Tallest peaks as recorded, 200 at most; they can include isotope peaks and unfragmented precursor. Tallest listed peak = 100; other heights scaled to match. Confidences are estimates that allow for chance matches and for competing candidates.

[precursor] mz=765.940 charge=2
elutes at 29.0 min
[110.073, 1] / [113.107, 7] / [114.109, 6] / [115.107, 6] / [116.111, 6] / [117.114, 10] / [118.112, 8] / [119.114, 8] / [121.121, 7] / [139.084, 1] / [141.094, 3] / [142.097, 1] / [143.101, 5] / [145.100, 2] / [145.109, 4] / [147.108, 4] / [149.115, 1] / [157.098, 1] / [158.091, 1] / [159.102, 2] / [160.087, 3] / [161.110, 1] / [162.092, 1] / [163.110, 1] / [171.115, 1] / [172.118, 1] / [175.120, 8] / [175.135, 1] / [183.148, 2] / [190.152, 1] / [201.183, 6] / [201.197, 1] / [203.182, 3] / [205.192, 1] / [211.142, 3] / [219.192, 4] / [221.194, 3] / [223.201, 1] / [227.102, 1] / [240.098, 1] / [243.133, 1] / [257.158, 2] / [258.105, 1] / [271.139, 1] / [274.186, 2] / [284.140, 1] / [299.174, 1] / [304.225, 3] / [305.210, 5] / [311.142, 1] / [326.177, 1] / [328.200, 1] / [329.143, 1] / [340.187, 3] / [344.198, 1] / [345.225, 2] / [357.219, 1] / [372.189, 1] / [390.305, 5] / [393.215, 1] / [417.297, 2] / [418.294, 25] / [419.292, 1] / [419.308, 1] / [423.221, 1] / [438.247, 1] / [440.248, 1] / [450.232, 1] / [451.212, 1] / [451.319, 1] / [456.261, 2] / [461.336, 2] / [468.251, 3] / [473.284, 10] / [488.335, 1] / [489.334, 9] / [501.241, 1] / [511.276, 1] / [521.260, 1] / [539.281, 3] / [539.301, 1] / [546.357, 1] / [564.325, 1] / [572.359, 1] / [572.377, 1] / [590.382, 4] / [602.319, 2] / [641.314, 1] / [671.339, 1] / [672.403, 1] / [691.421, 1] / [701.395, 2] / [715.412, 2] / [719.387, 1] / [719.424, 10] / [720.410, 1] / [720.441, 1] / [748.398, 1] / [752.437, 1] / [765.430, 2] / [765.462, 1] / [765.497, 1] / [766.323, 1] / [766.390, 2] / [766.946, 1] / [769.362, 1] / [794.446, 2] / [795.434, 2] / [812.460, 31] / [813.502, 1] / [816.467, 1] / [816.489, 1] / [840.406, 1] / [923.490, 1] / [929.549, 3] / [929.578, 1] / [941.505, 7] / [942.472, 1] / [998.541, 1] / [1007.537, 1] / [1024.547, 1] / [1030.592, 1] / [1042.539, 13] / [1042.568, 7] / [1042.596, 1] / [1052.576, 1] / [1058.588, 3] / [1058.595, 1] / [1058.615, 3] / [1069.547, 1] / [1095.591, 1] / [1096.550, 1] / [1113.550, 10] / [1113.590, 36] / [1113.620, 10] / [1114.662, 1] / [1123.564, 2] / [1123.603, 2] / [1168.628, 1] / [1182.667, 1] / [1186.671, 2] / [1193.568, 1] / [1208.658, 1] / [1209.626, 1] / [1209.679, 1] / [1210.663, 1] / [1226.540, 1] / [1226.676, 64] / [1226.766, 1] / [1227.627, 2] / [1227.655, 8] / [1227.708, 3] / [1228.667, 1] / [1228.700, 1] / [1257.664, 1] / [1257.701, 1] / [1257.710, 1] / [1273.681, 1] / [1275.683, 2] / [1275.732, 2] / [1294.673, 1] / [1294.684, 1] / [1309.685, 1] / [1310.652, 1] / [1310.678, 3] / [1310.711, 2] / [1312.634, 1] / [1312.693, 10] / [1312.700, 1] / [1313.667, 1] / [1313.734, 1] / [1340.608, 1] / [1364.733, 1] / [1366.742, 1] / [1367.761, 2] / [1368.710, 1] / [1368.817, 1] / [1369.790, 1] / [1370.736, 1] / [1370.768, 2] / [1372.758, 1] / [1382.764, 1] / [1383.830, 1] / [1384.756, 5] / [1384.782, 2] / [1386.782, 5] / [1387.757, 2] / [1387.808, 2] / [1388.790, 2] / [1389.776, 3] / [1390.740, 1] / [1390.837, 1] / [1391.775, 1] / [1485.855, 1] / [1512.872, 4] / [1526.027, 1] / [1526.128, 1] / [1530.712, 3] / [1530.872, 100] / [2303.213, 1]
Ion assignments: 175.120 y(1); 274.186 y(2); 345.225 y(3); 473.284 y(4); 602.319 y(5); 715.412 y(6); 812.460 y(7); 941.505 y(8); 1042.539 y(9); 1113.590 y(10); 418.294 b(1); 489.334 b(2); 590.382 b(3); 719.424 b(4); 816.467 b(5); 929.549 b(6); 1058.615 b(7); 1186.671 b(8); 1257.701 b(9); 158.091 y(1)-NH3; 257.158 y(2)-NH3; 328.200 y(3)-NH3; 456.261 y(4)-NH3; 794.446 y(7)-H2O; 795.434 y(7)-NH3; 923.490 y(8)-H2O; 1024.547 y(9)-H2O; 1095.591 y(10)-H2O; 1096.550 y(10)-NH3; 572.377 b(3)-H2O; 390.305 a(1); 461.336 a(2); 1530.872 parent; 299.174 int. QAV; 329.143 int. EQA; 340.187 int. EPL; 539.281 int. PLEQA; 113.107 tag reporter; 114.109 tag reporter; 115.107 tag reporter; 116.111 tag reporter; 117.114 tag reporter; 118.112 tag reporter; 119.114 tag reporter; 121.121 tag reporter
Hits: {"(+304.21)-LATEPLEQAVR": "99%"}
Calculated mass: 1529.8720 Da; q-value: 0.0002; Neutral mass: 1529.865 Da; Stretches of unproven order: none

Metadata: The analysed material came from Mus musculus. The sample was digested using trypsin. Note that the instrument was TripleTOF 5600.